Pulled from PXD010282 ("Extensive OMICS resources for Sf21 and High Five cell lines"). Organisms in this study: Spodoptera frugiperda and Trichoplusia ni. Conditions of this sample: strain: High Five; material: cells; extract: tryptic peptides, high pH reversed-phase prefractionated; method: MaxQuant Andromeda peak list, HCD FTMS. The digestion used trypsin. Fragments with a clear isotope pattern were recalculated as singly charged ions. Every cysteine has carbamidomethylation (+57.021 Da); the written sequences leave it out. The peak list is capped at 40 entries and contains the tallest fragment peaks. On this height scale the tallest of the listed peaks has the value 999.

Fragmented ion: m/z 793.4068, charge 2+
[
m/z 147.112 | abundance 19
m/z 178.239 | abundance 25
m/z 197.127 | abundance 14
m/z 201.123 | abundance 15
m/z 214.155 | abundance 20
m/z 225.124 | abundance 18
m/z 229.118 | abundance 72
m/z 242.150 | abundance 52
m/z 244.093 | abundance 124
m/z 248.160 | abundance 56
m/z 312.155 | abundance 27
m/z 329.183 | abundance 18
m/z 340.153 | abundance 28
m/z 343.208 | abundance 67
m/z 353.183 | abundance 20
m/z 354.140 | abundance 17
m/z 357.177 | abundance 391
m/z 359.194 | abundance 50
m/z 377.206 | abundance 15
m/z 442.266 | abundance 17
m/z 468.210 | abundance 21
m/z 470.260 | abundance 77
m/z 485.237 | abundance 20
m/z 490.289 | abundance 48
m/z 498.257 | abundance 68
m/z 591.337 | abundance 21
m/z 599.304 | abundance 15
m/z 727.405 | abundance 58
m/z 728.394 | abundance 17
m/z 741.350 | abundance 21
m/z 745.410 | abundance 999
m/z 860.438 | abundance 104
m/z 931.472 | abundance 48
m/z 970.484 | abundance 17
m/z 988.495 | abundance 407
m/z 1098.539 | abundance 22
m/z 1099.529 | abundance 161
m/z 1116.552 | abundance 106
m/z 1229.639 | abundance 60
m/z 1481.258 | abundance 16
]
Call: IDQLQGADPGTLETK (0.99)
Chemical formula: C67H112N18O26; Calculated monoisotopic mass: 1584.7995 Da; Precursor error: -0.3 ppm; Intensity explained: 92%; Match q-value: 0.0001; Protein match: Thioredoxin-like protein 1 (LOC113494522, A0A7E5VKA2); Organism: Trichoplusia ni; Neutral mass: 1584.799 Da; Order taken from the database: I1-D2, P9-G10
Peak labels: 147.11 y1 +K, 248.16 y2 +T, 377.21 y3 +E, 490.29 y4 +L, 591.34 y5 +T, 745.41 y7 +PG, 860.44 y8 +D, 931.47 y9 +A, 988.50 y10 +G, 1116.55 y11 +Q, 1229.64 y12 +L, 229.12 b2 +ID, 357.18 b3 +Q, 470.26 b4 +L, 359.19 y3-H2O, 727.41 y7-H2O, 970.48 y10-H2O, 1098.54 y11-H2O, 1099.53 y11-NH3, 340.15 b3-NH3, 201.12 a2, 329.18 a3, 442.27 a4, 214.16 int QL-CO, 242.15 int QL, 244.09 int DQ, 485.24 int DQLQ, 498.26 int PGTLE, 599.30 int PGTLET